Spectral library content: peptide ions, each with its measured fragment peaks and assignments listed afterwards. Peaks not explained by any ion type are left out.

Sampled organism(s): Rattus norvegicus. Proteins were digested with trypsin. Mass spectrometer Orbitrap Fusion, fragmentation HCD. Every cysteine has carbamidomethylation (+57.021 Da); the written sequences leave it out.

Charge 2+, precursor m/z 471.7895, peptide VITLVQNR
175.119; 35 y1
185.165; 545 a2
187.144; 88 internal-IT-CO
197.127; 14 internal-IT-H2O
213.160; 175 b2
215.139; 67 internal-IT
272.136; 12 y2-NH3
289.161; 19 y2
296.197; 52 b3-H2O
314.208; 58 b3
315.191; 13 y5++
400.195; 16 y3-NH3
409.284; 21 b4-H2O
413.252; 19 y7-H2O++
417.220; 85 y3
462.787; 28 prec-H2O++
516.289; 235 y4
629.374; 165 y5
713.399; 34 y6-NH3
730.420; 1000 y6
825.492; 11 y7-H2O
843.510; 44 y7
Est. probability: 99%

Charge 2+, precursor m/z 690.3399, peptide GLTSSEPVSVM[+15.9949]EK
143.118; 265 a2
161.092; 38 internal-TS-CO
171.076; 91 internal-TS-H2O
171.113; 190 b2
189.087; 72 internal-TS
199.071; 21 internal-SE-H2O
217.082; 52 internal-SE
254.150; 75 b3-H2O
272.161; 143 b3
341.181; 108 b4-H2O
359.196; 45 b4
403.209; 123 y7++
405.160; 39 internal-TSSE
423.190; 136 y3
428.212; 46 b5-H2O
511.250; 20 y9++
522.258; 58 y4
545.288; 41 y5-CH4SO
547.272; 20 a6
557.256; 68 b6-H2O
575.262; 41 b6
609.291; 187 y5
659.302; 33 internal-PVSVM[+15.9949]E
681.330; 25 prec-H2O++
681.833; 31 prec-H2O++ M+1
708.359; 44 y6
741.413; 271 y7-CH4SO
805.411; 1000 y7
870.454; 43 y8-CH4SO
934.454; 151 y8
957.483; 81 b10
1021.488; 246 y9
1044.518; 67 y10-CH4SO
1108.518; 207 y10
1145.564; 34 y11-CH4SO
1209.564; 95 y11
Est. probability: 99%